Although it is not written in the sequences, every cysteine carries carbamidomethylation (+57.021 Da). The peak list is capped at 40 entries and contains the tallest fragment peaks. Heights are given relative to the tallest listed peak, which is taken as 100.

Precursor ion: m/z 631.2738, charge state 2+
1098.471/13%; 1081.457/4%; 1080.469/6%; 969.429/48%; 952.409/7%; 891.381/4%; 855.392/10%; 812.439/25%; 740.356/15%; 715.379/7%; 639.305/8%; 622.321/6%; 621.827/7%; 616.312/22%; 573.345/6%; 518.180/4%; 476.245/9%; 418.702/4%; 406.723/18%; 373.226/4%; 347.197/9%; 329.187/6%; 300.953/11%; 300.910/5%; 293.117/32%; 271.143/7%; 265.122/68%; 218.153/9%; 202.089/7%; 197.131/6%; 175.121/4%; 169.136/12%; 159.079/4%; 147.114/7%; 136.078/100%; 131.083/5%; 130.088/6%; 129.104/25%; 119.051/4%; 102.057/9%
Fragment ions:
147.114 y1 +K
218.153 y2 +A
347.197 y3 +E
476.245 y4 +E
639.305 y5 +Y
740.356 y6 +T
855.392 y7 +D
969.429 y8 +N
1098.471 y9 +E
293.117 b2 +YE
129.104 y1-H2O
130.088 y1-NH3
329.187 y3-H2O
952.409 y8-NH3
1080.469 y9-H2O
265.122 a2
102.057 imm(E)
136.078 imm(Y)
Proposed peptides: {"YENDTYEEAK": "confident"}
Elemental formula: C54H76N12O23
Error: +14.6 ppm
Matched intensity: 69%
Cleavages seen: 9 of 9
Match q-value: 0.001
Measured neutral mass: 1260.533 Da

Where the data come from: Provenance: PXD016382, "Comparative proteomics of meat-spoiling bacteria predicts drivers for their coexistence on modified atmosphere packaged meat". Sample details: material: bacterial cells; medium: meat simulation medium; time: exponential growth phase. The peptides result from digestion with trypsin. MS/MS on Q Exactive HF-X, fragmentation by HCD.